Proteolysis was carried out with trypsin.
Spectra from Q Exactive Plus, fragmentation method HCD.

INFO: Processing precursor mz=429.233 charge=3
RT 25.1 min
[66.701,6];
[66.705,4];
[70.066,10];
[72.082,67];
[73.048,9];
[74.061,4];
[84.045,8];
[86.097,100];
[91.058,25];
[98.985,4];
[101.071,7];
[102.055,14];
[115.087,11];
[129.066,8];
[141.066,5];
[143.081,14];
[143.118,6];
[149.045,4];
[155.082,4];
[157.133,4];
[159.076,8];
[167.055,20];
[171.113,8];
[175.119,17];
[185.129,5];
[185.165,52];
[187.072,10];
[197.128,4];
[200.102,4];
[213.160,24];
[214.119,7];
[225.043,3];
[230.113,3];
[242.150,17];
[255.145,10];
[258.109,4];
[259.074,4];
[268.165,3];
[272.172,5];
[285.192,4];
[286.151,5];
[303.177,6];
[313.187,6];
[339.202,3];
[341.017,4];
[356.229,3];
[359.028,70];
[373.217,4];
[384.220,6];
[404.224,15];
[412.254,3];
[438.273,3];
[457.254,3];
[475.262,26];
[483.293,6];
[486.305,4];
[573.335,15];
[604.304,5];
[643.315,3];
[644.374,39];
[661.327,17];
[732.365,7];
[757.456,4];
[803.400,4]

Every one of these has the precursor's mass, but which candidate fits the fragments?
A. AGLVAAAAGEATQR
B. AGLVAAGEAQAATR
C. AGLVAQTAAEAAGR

A, peptide AGLVAAAAGEATQR.

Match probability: 0.99
Matched peaks: 86.097 (L/I immonium); 72.082 (V immonium); 475.262 (y4); 175.119 (y1); 661.327 (y6); 242.150 (b3); 404.224 (y3); 102.055 (E immonium); 143.081 (AA internal); 115.087 (AA-CO internal); 187.072 (GE internal); 129.066 (b2); 159.076 (GE-CO internal); 84.045 (E-H2O immonium); 171.113 (GL internal); 214.119 (AAA internal); 732.365 (y7); 101.071 (a2); 313.187 (VAAA internal); 303.177 (y2); 143.118 (GL-CO internal); 483.293 (b6); 604.304 (y5); 286.151 (y2-NH3); 258.109 (AGE internal); 803.400 (y8); 74.061 (T immonium); 200.102 (AAG internal); 412.254 (b5); 643.315 (y6-H2O); 230.113 (TQ internal); 457.254 (y4-H2O)
Probably mixed in: VLASLTPR, charge 2, m/z 428.77; its peaks: 213.160 (b2); 272.172 (y2); 373.217 (y3); 486.305 (y4); 573.335 (y5); 644.374 (y6); 757.456 (y7)